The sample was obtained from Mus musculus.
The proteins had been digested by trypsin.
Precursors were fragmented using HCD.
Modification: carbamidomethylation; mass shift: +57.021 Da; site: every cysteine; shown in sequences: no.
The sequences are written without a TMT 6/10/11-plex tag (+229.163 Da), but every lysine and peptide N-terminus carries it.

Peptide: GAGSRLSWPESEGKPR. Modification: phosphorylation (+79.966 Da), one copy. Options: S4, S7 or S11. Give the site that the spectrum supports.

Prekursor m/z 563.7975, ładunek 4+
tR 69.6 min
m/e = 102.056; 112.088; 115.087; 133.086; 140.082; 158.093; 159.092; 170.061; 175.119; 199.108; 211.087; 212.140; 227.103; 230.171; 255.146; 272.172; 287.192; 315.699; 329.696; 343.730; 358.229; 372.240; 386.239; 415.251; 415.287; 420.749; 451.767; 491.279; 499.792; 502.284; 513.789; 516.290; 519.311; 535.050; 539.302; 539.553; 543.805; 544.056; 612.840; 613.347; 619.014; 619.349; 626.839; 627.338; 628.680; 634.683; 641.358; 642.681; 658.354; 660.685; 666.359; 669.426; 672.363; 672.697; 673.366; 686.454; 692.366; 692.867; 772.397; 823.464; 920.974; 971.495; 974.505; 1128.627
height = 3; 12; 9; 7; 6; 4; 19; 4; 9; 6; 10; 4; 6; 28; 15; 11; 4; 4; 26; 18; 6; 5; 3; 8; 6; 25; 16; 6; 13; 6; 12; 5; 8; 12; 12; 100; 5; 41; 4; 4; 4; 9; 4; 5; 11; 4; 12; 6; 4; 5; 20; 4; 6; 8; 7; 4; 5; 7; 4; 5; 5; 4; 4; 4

The modification is located at S7, i.e. GAGSRLS(ph)WPESEGKPR. ion(s): b5++ at 329.696, b6++ at 386.239 and b4+ at 502.284 | fits: S7 | does not fit: S4. Compatible with y6++ at 451.767, y7++ at 516.290 and y8+ at 1128.627: S7. Not compatible: S11.

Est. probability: 99%
Explained peaks:
immonium E: 102.056
immonium R-NH3: 112.088
y1-NH3+: 158.093
immonium W: 159.092
y1+: 175.119
tag ion: 230.171
y2-NH3+: 255.146
y2+: 272.172
b1+: 287.192
b5++: 329.696
y4++: 343.730
b2+: 358.229
b6++: 386.239
b3+: 415.251
b7-H3PO4++: 420.749
y6++: 451.767
b4+: 502.284
b8-H3PO4++: 513.789
y7++: 516.290
prec-H3PO4++++: 539.302
b10-H3PO4++: 626.839
b10-H3PO4++ isotope: 627.338
b5-NH3+: 641.358
y4-NH3+: 669.426
y4+: 686.454
y10-H3PO4++: 692.366
y10-H3PO4++ isotope: 692.867
y8+: 1128.627